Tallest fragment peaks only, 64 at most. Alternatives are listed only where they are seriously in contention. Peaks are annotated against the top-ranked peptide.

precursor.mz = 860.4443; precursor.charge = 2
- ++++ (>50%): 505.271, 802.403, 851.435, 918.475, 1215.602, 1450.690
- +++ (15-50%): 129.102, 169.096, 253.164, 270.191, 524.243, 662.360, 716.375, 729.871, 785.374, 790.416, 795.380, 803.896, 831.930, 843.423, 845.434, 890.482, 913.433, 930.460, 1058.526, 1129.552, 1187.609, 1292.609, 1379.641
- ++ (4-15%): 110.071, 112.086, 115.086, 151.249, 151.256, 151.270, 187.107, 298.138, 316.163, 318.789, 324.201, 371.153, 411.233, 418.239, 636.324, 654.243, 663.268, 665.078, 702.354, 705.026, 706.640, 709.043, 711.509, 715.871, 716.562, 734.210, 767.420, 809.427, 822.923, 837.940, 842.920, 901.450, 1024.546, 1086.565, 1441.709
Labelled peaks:
112.086,R-NH3 immonium
169.096,int(PA)
187.107,int(VS)
253.164,b(2)-NH3
270.191,b(2)
298.138,int(PAE)
324.201,b(3)-NH3
411.233,b(4)-NH3
418.239,y(4)
505.271,y(5)
662.360,b(6)
729.871,b(13)++
785.374,y(8)-NH3
790.416,b(7)
795.380,y(15)-NH3++
802.403,y(8)
803.896,y(15)++
822.923,b(15)++
851.435,precursor-H2O++
890.482,a(8)
901.450,b(8)-NH3
913.433,y(9)-NH3
918.475,b(8)
930.460,y(9)
1058.526,y(10)
1086.565,b(10)
1129.552,y(11)
1187.609,a(11)
1215.602,b(11)
1292.609,y(12)
1379.641,y(13)
1441.709,b(13)-NH3
1450.690,y(14)
Possible identities: {"IRASYAQQPAESRVSG": "99%"}
PTMs: none; Chemical formula: C72H118N24O25; Theoretical neutral mass: 1718.8700 Da; Explained intensity: 70%; Bond coverage: 13 of 15; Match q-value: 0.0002; From protein: Basement membrane-specific heparan sulfate proteoglycan core protein (HSPG2, P98160); Residues: 1089-1104; Protein's organism: Homo sapiens; Order not fixed by the main ion series: P9-A10, V14-S15

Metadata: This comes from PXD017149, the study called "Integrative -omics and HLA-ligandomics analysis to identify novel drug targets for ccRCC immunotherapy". Organism(s): Homo sapiens. Sample details: material: tumor tissue; clinical group: clear cell renal cell carcinoma; extract: HLA class II peptides (Tü39 and L243 immunoprecipitation). Keep in mind that nobody digested this sample with a protease before measuring it. Data were collected with HCD fragmentation on LTQ Orbitrap.